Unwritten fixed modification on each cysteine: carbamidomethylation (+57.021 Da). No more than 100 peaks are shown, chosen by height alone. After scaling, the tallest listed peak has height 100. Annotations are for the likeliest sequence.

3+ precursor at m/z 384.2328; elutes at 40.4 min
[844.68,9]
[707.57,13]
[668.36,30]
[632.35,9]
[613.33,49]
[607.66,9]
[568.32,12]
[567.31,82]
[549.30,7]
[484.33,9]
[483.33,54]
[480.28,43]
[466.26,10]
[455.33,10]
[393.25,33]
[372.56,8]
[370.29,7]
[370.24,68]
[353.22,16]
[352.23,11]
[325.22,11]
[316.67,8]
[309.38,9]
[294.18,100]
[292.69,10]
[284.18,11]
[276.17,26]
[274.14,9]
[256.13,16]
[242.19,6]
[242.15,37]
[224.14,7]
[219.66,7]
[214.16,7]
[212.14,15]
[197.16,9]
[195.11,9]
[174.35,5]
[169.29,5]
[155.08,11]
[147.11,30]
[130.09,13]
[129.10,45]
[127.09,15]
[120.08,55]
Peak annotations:
  147.11 y1 +K
  294.18 y2 +F
  393.25 y3 +V
  480.28 y4 +S
  567.31 y5 +S
  668.36 y6 +T
  242.19 b2 +KI
  370.24 b3 +Q
  483.33 b4 +I
  292.69 b5++ +T
  129.10 y1-H2O
  130.09 y1-NH3
  276.17 y2-H2O
  352.23 b3-H2O
  353.22 b3-NH3
  284.18 b5-NH3++
  455.33 a4
  242.15 int IQ
  256.13 int SSV-H2O
  274.14 int SSV
  120.08 imm F
  484.33 b4 isotope
  568.32 y5 isotope
Peptide: KIQITSSVFK [near certain, 99%]
Mods: none
Calculated monoisotopic mass: 1149.6758 Da
Bond coverage: 8 of 9
Protein: Cilia- and flagella-associated protein 300 (CFAP300, Q9BRQ4)
Residues: 212-221
Taxon: Homo sapiens
Precursor neutral mass: 1149.677 Da
Order not fixed by the main ion series: K1-I2

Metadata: The sample originates from Homo sapiens. Enzyme: trypsin. Fragmentation mode: HCD.